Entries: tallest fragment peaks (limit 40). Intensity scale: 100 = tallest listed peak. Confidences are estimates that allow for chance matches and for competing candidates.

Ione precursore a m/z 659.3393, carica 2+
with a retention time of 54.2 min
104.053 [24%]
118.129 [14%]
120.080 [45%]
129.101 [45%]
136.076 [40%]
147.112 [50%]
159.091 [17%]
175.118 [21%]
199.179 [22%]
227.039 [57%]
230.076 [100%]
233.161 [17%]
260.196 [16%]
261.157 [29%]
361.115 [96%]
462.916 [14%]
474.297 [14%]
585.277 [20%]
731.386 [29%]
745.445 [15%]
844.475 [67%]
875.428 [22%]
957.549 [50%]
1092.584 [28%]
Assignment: NDMILENDIIK
Reliability: 0.99
Modified residues: none | Matched intensity: 56% | Cleavages seen: 6 of 10 | Source protein: Vacuolar membrane protein PEP3 (PEP3, P27801) | Location: 642-652 | Taxon: Saccharomyces cerevisiae
Peak annotations:
147.112 y1+
260.196 y2+
731.386 y6+
844.475 y7+
957.549 y8+
230.076 b2+
361.115 b3+
129.101 y1-H2O+
104.053 M immonium

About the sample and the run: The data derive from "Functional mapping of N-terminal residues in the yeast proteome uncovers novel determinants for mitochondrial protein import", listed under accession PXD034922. Material from Saccharomyces cerevisiae was analysed. Sample conditions: strain: BY4741; material: cells; genotype: ARD1-protein A tagged; treatment: bait Ard1p (NatA); extract: IgG affinity purification of translating ribosomes (sel-TRAP). The digestion used trypsin. Fragmentation was carried out by HCD, with Q Exactive as the instrument.